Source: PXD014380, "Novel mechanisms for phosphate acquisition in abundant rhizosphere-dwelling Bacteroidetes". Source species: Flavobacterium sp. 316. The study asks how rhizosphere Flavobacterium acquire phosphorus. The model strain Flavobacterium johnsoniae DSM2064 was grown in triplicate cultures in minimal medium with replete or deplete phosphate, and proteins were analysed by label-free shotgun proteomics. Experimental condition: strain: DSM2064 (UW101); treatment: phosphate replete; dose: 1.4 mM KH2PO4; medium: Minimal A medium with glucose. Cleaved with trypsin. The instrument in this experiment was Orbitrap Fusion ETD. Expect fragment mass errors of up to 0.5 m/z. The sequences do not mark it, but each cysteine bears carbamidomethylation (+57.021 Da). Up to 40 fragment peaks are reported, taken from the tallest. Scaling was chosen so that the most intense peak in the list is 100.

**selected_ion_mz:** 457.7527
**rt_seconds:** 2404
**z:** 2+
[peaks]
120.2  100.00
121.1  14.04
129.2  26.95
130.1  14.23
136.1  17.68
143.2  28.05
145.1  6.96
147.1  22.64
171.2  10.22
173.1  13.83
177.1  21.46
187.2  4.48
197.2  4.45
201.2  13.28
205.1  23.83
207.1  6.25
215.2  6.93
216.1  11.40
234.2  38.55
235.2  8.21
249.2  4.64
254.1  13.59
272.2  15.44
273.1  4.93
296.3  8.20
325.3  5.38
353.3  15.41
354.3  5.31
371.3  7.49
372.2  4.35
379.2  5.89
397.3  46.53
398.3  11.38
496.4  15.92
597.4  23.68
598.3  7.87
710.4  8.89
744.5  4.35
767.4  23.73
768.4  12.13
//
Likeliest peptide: FGLTVYSK (0.99)
Modifications: none | Elemental formula: C44H67N9O12 | Theoretical neutral mass: 913.4909 Da | Precursor mass error: -0.1 ppm | Matched intensity: 51% | From protein: Internalin-J (inlJ_1, A0AAC9CYQ5) | Measured neutral mass: 913.491 Da | Order taken from the database: none
Annotated peaks: 147.1 [y1], 234.2 [y2], 397.3 [y3], 496.4 [y4], 597.4 [y5], 710.4 [y6], 767.4 [y7], 205.1 [b2], 768.4 [b7], 129.2 [y1-18], 216.1 [y2-18], 379.2 [y3-18], 187.2 [b2-18], 177.1 [a2], 136.1 [Imm-Y], 398.3 [y3+i], 598.3 [y5+i]